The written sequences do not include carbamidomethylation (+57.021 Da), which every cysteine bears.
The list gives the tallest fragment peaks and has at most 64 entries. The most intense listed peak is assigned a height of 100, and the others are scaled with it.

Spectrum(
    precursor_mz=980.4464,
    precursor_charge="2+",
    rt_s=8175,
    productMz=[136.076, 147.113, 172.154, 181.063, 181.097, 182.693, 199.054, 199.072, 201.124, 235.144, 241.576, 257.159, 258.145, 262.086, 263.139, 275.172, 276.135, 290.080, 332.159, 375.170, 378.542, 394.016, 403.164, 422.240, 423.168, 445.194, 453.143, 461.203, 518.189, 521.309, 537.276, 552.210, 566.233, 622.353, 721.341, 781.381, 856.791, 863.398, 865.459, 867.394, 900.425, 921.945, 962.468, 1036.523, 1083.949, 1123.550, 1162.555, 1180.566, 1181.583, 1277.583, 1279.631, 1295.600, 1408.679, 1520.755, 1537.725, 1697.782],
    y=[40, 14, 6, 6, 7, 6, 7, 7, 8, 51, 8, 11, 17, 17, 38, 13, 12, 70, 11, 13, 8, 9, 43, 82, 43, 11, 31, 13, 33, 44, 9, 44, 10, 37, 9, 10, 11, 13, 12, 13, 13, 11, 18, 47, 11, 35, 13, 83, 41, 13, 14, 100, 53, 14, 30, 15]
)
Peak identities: 1295.600: y12, 1180.566: y11, 422.240: y3, 290.080: int CE, 1408.679: y13, 235.144: a2, 1036.523: y9, 552.210: b4, 521.309: y4, 423.168: b3, 403.164: int CEI, 136.076: immonium Y, 263.139: b2, 622.353: y5, 1123.550: y10, 518.189: int CEID, 453.143: int YCE, 1537.725: y14, 962.468: y8-NH3, 258.145: y2-NH3, 262.086: int CE-CO, 1697.782: y15, 147.113: y1, 275.172: y2, 1277.583: y12-H2O, 1162.555: y11-H2O, 276.135: int FQ, 865.459: y7, 257.159: y2-H2O, 201.124: int TV
Possible identities:
1) VYCEIDGSGNGWTVFQK [very strong]
Chemical formula: C87H126N22O28S
Error: -2.6 ppm
Bond coverage: 13 of 16
Protein's organism: Homo sapiens
Precursor neutral mass: 1958.878 Da
Order not shown by the fragments: V1-Y2, G9-N10, G11-W12

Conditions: The sample under study is from Homo sapiens. Recorded for this sample: material: peripheral blood mononuclear cell nuclear extract; treatment: none (nuclear proteome); extract: nuclear extract, FASP digest; method: label-free, SAX fractionation; fraction: SAX pH 4. Ions fragmented via HCD.